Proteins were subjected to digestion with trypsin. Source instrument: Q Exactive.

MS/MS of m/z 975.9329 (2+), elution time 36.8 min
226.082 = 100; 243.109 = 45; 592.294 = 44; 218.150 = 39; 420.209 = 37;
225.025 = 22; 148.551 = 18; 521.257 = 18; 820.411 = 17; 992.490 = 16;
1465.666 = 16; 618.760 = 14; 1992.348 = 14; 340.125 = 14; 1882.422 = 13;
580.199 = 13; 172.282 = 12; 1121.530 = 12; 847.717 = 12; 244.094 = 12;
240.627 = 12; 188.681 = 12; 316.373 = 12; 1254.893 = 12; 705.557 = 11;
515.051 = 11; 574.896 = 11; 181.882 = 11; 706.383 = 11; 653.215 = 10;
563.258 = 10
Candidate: NQNEENTETADIATSDAK, probability 99%
Calculated mass: 1949.8450 Da
Error: +3.2 ppm
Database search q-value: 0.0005
Measured neutral mass: 1949.851 Da
Order not shown by the fragments: N1-Q2, N3-E4, E5-T7, T9-A10, D11-I12, S15-D16, A17-K18
Ion assignments: 218.150 y2; 226.082 b2-NH3; 243.109 b2; 244.094 int NE; 340.125 b3-NH3; 420.209 y4; 521.257 y5; 592.294 y6; 820.411 y8; 992.490 y10; 1121.530 y11; 1465.666 y14